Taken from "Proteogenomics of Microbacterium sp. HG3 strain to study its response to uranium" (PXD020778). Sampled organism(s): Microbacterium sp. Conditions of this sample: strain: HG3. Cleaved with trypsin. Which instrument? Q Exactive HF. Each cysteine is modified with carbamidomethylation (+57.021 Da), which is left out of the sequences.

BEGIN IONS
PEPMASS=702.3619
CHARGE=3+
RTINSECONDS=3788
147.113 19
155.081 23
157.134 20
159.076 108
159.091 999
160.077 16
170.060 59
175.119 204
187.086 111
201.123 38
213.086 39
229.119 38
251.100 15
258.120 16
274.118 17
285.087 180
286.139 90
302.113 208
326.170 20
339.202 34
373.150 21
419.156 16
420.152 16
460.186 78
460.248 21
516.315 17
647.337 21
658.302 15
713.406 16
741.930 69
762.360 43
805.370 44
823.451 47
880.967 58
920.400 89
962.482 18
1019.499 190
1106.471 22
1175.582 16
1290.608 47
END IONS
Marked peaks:
175.119 y1
713.406 y12²⁺
741.930 y13²⁺
823.451 y14²⁺
880.967 y15²⁺
159.076 b2
460.186 b4
1290.608 b12
155.081 internal GP
274.118 internal WD-CO
302.113 internal WD
373.150 internal AWD
159.091 W immonium
Top hit: SAWDYGPLGTELKENIRR
Probability correct: 90%
Calculated mass: 2104.0702 Da
Precursor error: -3.0 ppm
Explained intensity: 61%
Bond coverage: 7 of 17
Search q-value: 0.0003
Observed mass: 2104.064 Da
Stretches of unproven order: S1-A2, P7-L12, K13-R17